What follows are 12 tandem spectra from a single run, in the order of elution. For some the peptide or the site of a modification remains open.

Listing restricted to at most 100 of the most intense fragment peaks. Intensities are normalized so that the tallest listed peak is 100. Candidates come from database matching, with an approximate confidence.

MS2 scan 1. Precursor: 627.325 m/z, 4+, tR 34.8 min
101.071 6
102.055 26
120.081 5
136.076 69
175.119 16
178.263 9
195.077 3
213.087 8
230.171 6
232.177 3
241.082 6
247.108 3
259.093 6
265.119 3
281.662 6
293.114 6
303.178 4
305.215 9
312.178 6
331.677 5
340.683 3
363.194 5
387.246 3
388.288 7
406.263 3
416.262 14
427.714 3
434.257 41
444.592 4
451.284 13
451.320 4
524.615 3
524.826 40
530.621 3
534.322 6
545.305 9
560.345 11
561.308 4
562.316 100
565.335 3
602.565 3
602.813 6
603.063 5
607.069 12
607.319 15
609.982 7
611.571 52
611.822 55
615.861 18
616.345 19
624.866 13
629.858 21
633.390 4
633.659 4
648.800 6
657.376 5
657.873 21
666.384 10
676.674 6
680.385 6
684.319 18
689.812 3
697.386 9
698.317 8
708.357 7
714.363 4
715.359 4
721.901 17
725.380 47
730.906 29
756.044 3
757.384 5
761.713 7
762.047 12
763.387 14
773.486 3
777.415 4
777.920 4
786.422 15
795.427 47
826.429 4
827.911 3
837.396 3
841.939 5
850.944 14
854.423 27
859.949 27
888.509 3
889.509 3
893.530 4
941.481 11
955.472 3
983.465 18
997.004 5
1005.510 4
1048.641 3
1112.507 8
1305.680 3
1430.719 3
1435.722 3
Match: (+304.21)-EQYEEEQ(+0.98)ESK(+304.21)AELQR with an M+1 precursor
Est. probability: 0.70
Competing matches: (+304.21)-EQYEEEQESK(+304.21)AELQR with an M+2 precursor (confidence 0.20)
Measured neutral mass: 2505.271 Da (M+1 peak)
Annotation for the leading candidate: 175.119 is y1 | 303.178 is y2 | 416.262 is y3 | 545.305 is y4 | 616.345 is y5 | 1048.641 is y6 | 524.826 is y6^2+ | 697.386 is y9^2+ | 826.429 is y11^2+ | 434.257 is b1 | 562.316 is b2 | 725.380 is b3 | 854.423 is b4 | 983.465 is b5 | 1112.507 is b6 | 708.357 is b3-NH3 | 837.396 is b4-NH3 | 406.263 is a1 | 534.322 is a2 | 955.472 is a5 | 633.390 is K(+304.21)AE internal | 101.071 is Imm-Q | 102.055 is Imm-E | 136.076 is Imm-Y | 305.215 is cleaved tag

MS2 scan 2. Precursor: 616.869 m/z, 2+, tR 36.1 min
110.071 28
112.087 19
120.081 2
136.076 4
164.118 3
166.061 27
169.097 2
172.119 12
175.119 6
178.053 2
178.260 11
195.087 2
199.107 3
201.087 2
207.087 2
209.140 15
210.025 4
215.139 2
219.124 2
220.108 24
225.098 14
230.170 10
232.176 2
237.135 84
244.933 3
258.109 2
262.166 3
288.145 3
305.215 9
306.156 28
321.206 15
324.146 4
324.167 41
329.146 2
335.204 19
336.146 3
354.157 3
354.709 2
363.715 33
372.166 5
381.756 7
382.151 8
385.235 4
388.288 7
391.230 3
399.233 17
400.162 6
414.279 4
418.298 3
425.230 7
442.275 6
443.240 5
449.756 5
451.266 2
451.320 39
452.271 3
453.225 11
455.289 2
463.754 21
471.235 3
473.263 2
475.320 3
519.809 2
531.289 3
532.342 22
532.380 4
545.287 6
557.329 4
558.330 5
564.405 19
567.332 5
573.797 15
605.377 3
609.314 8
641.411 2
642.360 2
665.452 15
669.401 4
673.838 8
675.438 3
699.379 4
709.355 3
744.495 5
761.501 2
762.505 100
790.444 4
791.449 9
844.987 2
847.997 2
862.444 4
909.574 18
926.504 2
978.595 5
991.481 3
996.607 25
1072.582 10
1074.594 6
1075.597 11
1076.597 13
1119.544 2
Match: VHSFPTLK(+304.21)
Est. probability: 0.99
PTMs: a TMTpro tag on K8
Matched intensity: 51%
Measured neutral mass: 1231.723 Da
Annotation: 451.320 is y1 | 564.405 is y2 | 665.452 is y3 | 762.505 is y4 | 381.756 is y4^2+ | 909.574 is y5 | 455.289 is y5^2+ | 996.607 is y6 | 567.332 is y7^2+ | 237.135 is b2 | 324.167 is b3 | 471.235 is b4 | 744.495 is y4-H2O | 978.595 is y6-H2O | 558.330 is y7-H2O^2+ | 219.124 is b2-H2O | 306.156 is b3-H2O | 453.225 is b4-H2O | 209.140 is a2 | 443.240 is a4 | 199.107 is PT internal | 207.087 is HS-H2O internal | 215.139 is TL internal | 225.098 is HS internal | 354.157 is HSF-H2O internal | 372.166 is HSF internal | 110.071 is Imm-H | 120.081 is Imm-F | 305.215 is cleaved tag

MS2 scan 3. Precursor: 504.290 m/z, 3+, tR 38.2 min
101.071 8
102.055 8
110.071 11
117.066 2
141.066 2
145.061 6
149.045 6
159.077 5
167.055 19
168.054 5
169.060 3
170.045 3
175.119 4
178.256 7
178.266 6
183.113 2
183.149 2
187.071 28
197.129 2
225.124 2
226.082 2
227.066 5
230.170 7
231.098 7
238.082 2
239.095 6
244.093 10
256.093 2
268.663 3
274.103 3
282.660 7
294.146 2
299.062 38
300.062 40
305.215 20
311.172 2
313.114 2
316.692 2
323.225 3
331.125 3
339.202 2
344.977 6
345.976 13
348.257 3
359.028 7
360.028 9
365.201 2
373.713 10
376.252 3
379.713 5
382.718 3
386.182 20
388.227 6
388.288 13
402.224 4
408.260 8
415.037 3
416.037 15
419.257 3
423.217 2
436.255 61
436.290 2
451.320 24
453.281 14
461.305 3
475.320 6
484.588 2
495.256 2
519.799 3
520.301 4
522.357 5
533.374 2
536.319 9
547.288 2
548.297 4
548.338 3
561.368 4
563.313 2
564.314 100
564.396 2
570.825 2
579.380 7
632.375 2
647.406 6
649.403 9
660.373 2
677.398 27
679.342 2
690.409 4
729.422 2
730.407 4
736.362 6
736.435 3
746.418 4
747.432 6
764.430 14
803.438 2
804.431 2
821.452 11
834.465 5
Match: (+304.21)-MQLSGE(-18.01)GAK(+304.21)
Est. probability: 0.90
PTMs: a TMTpro tag on the N-terminus, dehydration on E6 and a TMTpro tag on K9
Matched intensity: 44%
Measured neutral mass: 1509.848 Da
Annotation: 451.320 is y1 | 522.357 is y2 | 579.380 is y3 | 690.409 is y4 | 747.432 is y5 | 834.465 is y6 | 436.255 is b1 | 564.314 is b2 | 677.398 is b3 | 764.430 is b4 | 821.452 is b5 | 561.368 is y3-H2O | 729.422 is y5-H2O | 730.407 is y5-NH3 | 547.288 is b2-NH3 | 660.373 is b3-NH3 | 746.418 is b4-H2O | 803.438 is b5-H2O | 804.431 is b5-NH3 | 408.260 is a1 | 536.319 is a2 | 649.403 is a3 | 736.435 is a4 | 226.082 is GE(-18.01)G internal | 238.082 is SGE(-18.01)-H2O internal | 256.093 is SGE(-18.01) internal | 313.114 is SGE(-18.01)G internal | 101.071 is Imm-Q | 305.215 is cleaved tag

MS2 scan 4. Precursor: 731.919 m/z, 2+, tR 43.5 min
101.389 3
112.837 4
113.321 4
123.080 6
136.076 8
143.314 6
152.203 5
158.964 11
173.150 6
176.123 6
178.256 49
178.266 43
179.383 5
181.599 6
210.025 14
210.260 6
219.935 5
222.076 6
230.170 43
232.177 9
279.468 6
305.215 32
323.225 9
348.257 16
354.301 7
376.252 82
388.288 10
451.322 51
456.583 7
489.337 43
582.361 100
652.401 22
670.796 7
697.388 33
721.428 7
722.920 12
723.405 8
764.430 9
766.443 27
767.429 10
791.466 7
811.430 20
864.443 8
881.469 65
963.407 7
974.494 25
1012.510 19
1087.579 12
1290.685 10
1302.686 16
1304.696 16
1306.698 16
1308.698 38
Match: (+304.21)-AIYNN(+0.98)MK(+304.21)
Est. probability: 0.99
PTMs: a TMTpro tag on the N-terminus, deamidation on N5 and a TMTpro tag on K7
Matched intensity: 57%
Measured neutral mass: 1461.823 Da
Annotation: 451.322 is y1 | 582.361 is y2 | 697.388 is y3 | 811.430 is y4 | 974.494 is y5 | 1087.579 is y6 | 376.252 is b1 | 489.337 is b2 | 652.401 is b3 | 766.443 is b4 | 881.469 is b5 | 1012.510 is b6 | 864.443 is b5-NH3 | 348.257 is a1 | 723.405 is parent-NH3^2+ | 136.076 is Imm-Y | 305.215 is cleaved tag

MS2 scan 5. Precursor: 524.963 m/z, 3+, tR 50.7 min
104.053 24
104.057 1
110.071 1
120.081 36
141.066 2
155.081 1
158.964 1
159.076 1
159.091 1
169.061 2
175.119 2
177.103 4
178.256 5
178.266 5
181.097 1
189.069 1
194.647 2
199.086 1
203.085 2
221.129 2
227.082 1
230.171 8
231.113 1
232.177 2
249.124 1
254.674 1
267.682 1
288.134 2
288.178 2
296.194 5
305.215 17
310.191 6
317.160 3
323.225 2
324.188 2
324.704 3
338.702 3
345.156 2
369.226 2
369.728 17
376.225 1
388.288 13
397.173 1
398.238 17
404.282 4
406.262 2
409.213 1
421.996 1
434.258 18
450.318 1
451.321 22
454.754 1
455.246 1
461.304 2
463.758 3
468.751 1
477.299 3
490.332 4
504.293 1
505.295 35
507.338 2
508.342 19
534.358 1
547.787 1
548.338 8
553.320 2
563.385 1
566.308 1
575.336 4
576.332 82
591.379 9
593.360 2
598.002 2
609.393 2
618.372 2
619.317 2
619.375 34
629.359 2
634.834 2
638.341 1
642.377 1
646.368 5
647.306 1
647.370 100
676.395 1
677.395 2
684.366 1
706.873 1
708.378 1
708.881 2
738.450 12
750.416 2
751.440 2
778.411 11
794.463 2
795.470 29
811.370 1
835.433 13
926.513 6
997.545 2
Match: (+304.21)-EAAAMGFT(-18.01)GK(+304.21)
Est. probability: 0.90
PTMs: a TMTpro tag on the N-terminus, dehydration on T8 and a TMTpro tag on K10
Matched intensity: 80%
Measured neutral mass: 1571.867 Da
Annotation: 451.321 is y1 | 508.342 is y2 | 254.674 is y2^2+ | 591.379 is y3 | 296.194 is y3^2+ | 738.450 is y4 | 369.728 is y4^2+ | 795.470 is y5 | 398.238 is y5^2+ | 926.513 is y6 | 463.758 is y6^2+ | 997.545 is y7 | 434.258 is b1 | 505.295 is b2 | 576.332 is b3 | 647.370 is b4 | 778.411 is b5 | 835.433 is b6 | 490.332 is y2-H2O | 454.754 is y6-H2O^2+ | 455.246 is y6-NH3^2+ | 629.359 is b4-H2O | 406.262 is a1 | 477.299 is a2 | 548.338 is a3 | 619.375 is a4 | 750.416 is a5 | 141.066 is T(-18.01)G internal | 189.069 is MG internal | 203.085 is AM internal | 231.113 is FT(-18.01) internal | 288.134 is GFT(-18.01) internal | 345.156 is GFT(-18.01)G internal | 104.053 is Imm-M | 120.081 is Imm-F | 305.215 is cleaved tag

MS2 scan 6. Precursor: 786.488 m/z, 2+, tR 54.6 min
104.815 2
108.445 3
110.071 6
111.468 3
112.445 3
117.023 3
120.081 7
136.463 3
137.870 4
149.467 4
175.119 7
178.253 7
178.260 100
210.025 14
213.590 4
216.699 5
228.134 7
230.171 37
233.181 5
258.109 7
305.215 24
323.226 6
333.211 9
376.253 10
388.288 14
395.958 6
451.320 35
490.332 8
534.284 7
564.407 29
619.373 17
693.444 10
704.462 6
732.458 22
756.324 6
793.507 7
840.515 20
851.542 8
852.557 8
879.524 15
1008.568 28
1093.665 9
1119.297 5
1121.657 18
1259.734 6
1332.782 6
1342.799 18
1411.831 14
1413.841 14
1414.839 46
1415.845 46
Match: K(+304.21)GEIFELK(+304.21)
Est. probability: 0.65
Competing matches: (+304.21)-KGEIFELK(+304.21) (confidence 0.20)
Measured neutral mass: 1570.961 Da
Annotation for the leading candidate: 451.320 is y1 | 564.407 is y2 | 693.444 is y3 | 840.515 is y4 | 490.332 is b2 | 619.373 is b3 | 732.458 is b4 | 879.524 is b5 | 1008.568 is b6 | 1121.657 is b7 | 704.462 is a4 | 1093.665 is a7 | 120.081 is Imm-F | 305.215 is cleaved tag

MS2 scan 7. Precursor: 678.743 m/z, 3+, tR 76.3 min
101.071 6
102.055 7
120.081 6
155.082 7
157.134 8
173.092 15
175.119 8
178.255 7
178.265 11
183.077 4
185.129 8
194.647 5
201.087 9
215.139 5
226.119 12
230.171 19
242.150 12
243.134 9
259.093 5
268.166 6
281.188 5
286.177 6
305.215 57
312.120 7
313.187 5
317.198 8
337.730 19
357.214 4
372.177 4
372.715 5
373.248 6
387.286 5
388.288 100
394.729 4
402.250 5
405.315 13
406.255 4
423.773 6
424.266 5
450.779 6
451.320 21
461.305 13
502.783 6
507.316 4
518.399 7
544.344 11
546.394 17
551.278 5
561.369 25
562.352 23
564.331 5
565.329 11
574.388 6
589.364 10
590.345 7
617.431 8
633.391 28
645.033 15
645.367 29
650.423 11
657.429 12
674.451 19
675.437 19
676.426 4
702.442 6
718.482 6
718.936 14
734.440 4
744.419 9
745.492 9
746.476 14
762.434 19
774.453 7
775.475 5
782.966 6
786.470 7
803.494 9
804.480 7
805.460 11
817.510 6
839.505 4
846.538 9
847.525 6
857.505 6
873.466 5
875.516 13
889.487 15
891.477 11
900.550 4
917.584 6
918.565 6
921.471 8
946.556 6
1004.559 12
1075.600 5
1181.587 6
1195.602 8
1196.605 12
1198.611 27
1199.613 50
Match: AK(+304.21)EELEK(+304.21)M(+15.99)K(+304.21)
Est. probability: 0.65
Measured neutral mass: 2033.207 Da
Annotation: 451.320 is y1 | 633.391 is b3 | 317.198 is b3^2+ | 762.434 is b4 | 875.516 is b5 | 1004.559 is b6 | 502.783 is b6^2+ | 718.936 is b7^2+ | 507.316 is y3-NH3^2+ | 744.419 is b4-H2O | 372.715 is b4-H2O^2+ | 857.505 is b5-H2O | 734.440 is a4 | 847.525 is a5 | 102.055 is Imm-E | 305.215 is cleaved tag

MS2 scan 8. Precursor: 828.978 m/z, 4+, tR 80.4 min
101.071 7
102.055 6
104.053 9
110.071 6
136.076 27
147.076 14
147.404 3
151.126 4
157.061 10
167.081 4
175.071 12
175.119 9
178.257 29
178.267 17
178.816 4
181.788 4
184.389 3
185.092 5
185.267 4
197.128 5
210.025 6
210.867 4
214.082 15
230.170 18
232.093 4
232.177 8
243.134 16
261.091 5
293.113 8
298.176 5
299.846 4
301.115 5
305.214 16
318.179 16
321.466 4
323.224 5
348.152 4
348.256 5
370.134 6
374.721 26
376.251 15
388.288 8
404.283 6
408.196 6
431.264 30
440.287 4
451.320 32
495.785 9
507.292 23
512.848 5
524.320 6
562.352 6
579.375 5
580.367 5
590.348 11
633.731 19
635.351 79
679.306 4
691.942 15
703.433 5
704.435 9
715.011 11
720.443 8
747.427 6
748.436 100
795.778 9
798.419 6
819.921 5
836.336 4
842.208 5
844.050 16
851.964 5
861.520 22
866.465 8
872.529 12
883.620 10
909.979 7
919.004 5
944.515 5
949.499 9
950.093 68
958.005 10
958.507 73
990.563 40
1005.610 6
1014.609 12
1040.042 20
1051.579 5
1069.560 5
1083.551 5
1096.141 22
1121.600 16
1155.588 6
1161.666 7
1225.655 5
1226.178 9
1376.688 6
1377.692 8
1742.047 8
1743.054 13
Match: (+304.21)-AMQIIEMYEPDEELK(+304.21)K(+304.21)K(+304.21) with an M+1 precursor
Est. probability: 0.99
PTMs: a TMTpro tag on the N-terminus, a TMTpro tag on K15, a TMTpro tag on K16 and a TMTpro tag on K17
Matched intensity: 49%
Measured neutral mass: 3311.883 Da (M+1 peak)
Annotation: 451.320 is y1 | 883.620 is y2 | 715.011 is y4^2+ | 844.050 is y6^2+ | 950.093 is y8^2+ | 633.731 is y8^3+ | 1014.609 is y9^2+ | 1096.141 is y10^2+ | 1161.666 is y11^2+ | 1226.178 is y12^2+ | 376.251 is b1 | 507.292 is b2 | 635.351 is b3 | 748.436 is b4 | 861.520 is b5 | 990.563 is b6 | 1121.600 is b7 | 1005.610 is y9-H2O^2+ | 348.256 is a1 | 720.443 is a4 | 243.134 is IE internal | 261.091 is EM internal | 293.113 is YE internal | 101.071 is Imm-Q | 102.055 is Imm-E | 104.053 is Imm-M | 136.076 is Imm-Y | 305.214 is cleaved tag

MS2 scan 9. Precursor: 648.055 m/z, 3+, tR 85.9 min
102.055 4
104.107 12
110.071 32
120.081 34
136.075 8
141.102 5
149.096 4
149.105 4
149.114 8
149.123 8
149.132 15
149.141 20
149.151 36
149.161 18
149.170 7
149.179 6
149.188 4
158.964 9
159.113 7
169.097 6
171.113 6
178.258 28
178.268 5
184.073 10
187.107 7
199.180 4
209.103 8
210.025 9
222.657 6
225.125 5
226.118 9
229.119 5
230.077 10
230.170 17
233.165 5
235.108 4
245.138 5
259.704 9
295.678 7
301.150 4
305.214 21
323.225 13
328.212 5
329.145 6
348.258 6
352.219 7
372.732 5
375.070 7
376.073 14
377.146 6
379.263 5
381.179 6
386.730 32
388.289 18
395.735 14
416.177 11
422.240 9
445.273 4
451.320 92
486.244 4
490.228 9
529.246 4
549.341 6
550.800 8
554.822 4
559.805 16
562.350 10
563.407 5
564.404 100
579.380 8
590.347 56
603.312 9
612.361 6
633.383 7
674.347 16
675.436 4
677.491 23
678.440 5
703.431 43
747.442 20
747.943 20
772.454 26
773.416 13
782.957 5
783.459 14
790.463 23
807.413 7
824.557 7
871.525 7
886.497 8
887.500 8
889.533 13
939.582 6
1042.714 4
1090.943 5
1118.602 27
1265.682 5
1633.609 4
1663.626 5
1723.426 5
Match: (+304.21)-GK(+100.02)ISVNDFIIK(+304.21)
Est. probability: 0.90
PTMs: a TMTpro tag on the N-terminus, succinylation on K2 and a TMTpro tag on K11
Matched intensity: 51%
Measured neutral mass: 1941.143 Da
Annotation: 451.320 is y1 | 564.404 is y2 | 677.491 is y3 | 824.557 is y4 | 939.582 is y5 | 590.347 is b2 | 295.678 is b2^2+ | 703.431 is b3 | 352.219 is b3^2+ | 790.463 is b4 | 395.735 is b4^2+ | 889.533 is b5 | 445.273 is b5^2+ | 1118.602 is b7 | 559.805 is b7^2+ | 772.454 is b4-H2O | 386.730 is b4-H2O^2+ | 871.525 is b5-H2O | 550.800 is b7-H2O^2+ | 562.350 is a2 | 675.436 is a3 | 159.113 is SV-CO internal | 169.097 is SV-H2O internal | 187.107 is SV internal | 230.077 is ND internal | 301.150 is SVN internal | 329.145 is VND internal | 377.146 is NDF internal | 416.177 is SVND internal | 490.228 is NDFI internal | 120.081 is Imm-F | 305.214 is cleaved tag

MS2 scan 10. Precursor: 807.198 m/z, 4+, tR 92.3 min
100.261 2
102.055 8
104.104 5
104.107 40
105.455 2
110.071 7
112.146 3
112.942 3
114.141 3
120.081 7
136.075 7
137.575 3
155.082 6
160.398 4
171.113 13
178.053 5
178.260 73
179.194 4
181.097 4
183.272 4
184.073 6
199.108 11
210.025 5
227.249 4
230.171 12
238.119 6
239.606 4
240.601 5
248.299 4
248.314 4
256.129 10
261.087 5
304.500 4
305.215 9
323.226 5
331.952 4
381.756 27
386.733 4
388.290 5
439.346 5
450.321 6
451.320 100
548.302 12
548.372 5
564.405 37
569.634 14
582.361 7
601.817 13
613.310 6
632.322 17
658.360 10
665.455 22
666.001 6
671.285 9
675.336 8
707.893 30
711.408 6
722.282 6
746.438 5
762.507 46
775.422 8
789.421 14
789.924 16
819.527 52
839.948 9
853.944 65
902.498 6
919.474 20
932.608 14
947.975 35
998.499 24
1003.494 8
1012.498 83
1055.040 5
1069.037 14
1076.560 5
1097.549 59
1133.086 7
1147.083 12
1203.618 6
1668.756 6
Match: (+304.21)-NEVFHRDIVYEMGELGVLGPTIK(+304.21) with an M+1 precursor
Est. probability: 0.99
PTMs: a TMTpro tag on the N-terminus and a TMTpro tag on K23
Matched intensity: 70%
Measured neutral mass: 3224.763 Da (M+1 peak)
Annotation: 451.320 is y1 | 564.405 is y2 | 665.455 is y3 | 762.507 is y4 | 381.756 is y4^2+ | 819.527 is y5 | 932.608 is y6 | 548.302 is b2 | 601.817 is b7^2+ | 658.360 is b8^2+ | 707.893 is b9^2+ | 789.421 is b10^2+ | 853.944 is b11^2+ | 569.634 is b11^3+ | 919.474 is b12^2+ | 613.310 is b12^3+ | 947.975 is b13^2+ | 632.322 is b13^3+ | 1012.498 is b14^2+ | 675.336 is b14^3+ | 1069.037 is b15^2+ | 1097.549 is b16^2+ | 1147.083 is b17^2+ | 1203.618 is b18^2+ | 1003.494 is b14-H2O^2+ | 155.082 is GP internal | 171.113 is LG internal | 181.097 is PT-H2O internal | 199.108 is PT internal | 238.119 is GPT-H2O internal | 256.129 is GPT internal | 102.055 is Imm-E | 110.071 is Imm-H | 120.081 is Imm-F | 136.075 is Imm-Y | 305.215 is cleaved tag | 789.924 is b10^2+ 13C

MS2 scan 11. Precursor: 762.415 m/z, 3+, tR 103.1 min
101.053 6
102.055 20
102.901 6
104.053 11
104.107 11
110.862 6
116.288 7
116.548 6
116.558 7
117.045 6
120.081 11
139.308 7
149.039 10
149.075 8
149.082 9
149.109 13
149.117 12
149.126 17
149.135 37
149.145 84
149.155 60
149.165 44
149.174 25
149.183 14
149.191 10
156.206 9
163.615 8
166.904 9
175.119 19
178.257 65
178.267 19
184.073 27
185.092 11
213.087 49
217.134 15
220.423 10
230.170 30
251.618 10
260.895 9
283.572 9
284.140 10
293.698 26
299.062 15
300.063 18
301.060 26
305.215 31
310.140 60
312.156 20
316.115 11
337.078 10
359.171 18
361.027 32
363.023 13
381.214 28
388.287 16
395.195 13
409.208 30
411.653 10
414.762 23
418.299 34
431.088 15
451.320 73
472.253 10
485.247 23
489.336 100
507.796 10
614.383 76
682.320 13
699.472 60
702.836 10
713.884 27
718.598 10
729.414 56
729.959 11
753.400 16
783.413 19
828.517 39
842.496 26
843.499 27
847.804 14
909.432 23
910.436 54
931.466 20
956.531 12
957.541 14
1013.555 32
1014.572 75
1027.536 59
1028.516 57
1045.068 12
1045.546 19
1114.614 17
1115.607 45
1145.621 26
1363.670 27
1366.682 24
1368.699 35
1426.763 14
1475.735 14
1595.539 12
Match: (+304.21)-IAPLEEGMLPFNLAE(-18.01)AQR
Est. probability: 0.85
PTMs: a TMTpro tag on the N-terminus and dehydration on E15
Matched intensity: 23%
Measured neutral mass: 2284.223 Da
Annotation: 175.119 is y1 | 485.247 is y4 | 783.413 is y7 | 1027.536 is y9 | 418.299 is b1 | 489.336 is b2 | 699.472 is b4 | 828.517 is b5 | 1014.572 is b7 | 1145.621 is b8 | 316.115 is EEG internal | 359.171 is PFN internal | 472.253 is LPFN internal | 102.055 is Imm-E | 104.053 is Imm-M | 120.081 is Imm-F | 305.215 is cleaved tag

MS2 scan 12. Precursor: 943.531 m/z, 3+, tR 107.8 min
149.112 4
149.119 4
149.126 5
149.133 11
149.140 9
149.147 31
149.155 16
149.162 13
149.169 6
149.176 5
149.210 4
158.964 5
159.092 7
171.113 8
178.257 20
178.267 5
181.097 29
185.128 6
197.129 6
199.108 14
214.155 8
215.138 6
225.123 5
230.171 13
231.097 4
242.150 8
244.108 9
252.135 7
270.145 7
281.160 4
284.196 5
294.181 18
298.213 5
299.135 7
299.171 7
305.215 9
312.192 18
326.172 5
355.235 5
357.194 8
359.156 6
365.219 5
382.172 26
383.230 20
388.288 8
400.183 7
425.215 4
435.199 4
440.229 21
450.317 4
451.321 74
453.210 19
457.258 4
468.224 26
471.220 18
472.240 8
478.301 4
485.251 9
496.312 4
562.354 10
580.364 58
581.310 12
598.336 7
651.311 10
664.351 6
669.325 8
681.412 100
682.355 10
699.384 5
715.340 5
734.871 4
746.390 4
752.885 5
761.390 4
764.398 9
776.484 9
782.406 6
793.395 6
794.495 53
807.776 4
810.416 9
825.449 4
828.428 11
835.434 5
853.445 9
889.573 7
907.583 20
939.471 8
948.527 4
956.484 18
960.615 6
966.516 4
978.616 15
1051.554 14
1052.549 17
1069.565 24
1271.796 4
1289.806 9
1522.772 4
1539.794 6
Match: QIGWLTEQLPSGGTAPTLALLTEK(+304.21)
Est. probability: 0.99
PTMs: a TMTpro tag on K24
Matched intensity: 68%
Measured neutral mass: 2827.571 Da
Annotation: 451.321 is y1 | 580.364 is y2 | 681.412 is y3 | 794.495 is y4 | 907.583 is y5 | 978.616 is y6 | 1289.806 is y9 | 242.150 is b2 | 299.171 is b3 | 485.251 is b4 | 598.336 is b5 | 699.384 is b6 | 828.428 is b7 | 956.484 is b8 | 1069.565 is b9 | 1539.794 is b15 | 562.354 is y2-H2O | 776.484 is y4-H2O | 889.573 is y5-H2O | 960.615 is y6-H2O | 1271.796 is y9-H2O | 225.123 is b2-NH3 | 281.160 is b3-H2O | 468.224 is b4-NH3 | 581.310 is b5-NH3 | 682.355 is b6-NH3 | 810.416 is b7-H2O | 1051.554 is b9-H2O | 1052.549 is b9-NH3 | 214.155 is a2 | 457.258 is a4 | 171.113 is IG internal | 181.097 is PT-H2O internal | 185.128 is LA internal | 197.129 is LT-H2O internal | 199.108 is PT internal | 215.138 is LT internal | 231.097 is TE internal | 244.108 is GW internal | 252.135 is TAP-H2O internal | 270.145 is TAP internal | 294.181 is PTL-H2O internal | 298.213 is LAL internal | 299.135 is PSGG internal | 312.192 is PTL internal | 357.194 is IGW internal | 359.156 is TEQ internal | 383.230 is APTL internal | 400.183 is PSGGT internal | 471.220 is PSGGTA internal | 472.240 is LTEQ internal | 496.312 is PTLAL internal | 159.092 is Imm-W | 305.215 is cleaved tag

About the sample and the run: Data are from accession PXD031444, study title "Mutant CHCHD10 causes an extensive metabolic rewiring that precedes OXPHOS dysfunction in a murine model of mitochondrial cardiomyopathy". Species of origin: Mus musculus. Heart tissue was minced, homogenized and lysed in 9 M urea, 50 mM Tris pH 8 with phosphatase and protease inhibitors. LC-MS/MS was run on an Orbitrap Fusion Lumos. Proteins were subjected to digestion with trypsin. Instrument used: Orbitrap Fusion Lumos. Fragmentation used: HCD.